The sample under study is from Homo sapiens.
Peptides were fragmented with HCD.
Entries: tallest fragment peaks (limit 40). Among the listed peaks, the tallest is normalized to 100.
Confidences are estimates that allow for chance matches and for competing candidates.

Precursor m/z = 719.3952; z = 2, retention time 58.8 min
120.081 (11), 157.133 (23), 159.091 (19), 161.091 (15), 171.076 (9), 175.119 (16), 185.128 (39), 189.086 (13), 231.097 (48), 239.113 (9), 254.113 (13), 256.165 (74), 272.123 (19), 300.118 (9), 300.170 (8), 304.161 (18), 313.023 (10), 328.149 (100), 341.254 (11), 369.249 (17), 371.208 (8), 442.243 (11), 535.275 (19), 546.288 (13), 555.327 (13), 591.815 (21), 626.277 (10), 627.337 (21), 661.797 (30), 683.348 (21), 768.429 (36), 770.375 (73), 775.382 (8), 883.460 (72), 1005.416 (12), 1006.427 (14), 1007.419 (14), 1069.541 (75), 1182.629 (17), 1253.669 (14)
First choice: ALALWLSHLEER (almost certain)
Molecular formula: C66H104N18O18 | Theoretical neutral mass: 1436.7776 Da | Precursor mass error: -1.2 ppm | From protein: Protein Smaug homolog 2 (SAMD4B, Q5PRF9) | Position in protein: 142-153 | Taxon: Homo sapiens
Matched peaks: y8 = 1069.541, b3 = 256.165, y6 = 770.375, y7 = 883.460, b2 = 185.128, a2 = 157.133, y10(2+) = 627.337, y5 = 683.348, y9(2+) = 591.815, W immonium = 159.091, y8(2+) = 535.275, y2 = 304.161, b4 = 369.249, y9 = 1182.629, y1 = 175.119, y10 = 1253.669, b5 = 555.327, y4 = 546.288, a4 = 341.254, int. LW = 300.170, int. ALW = 371.208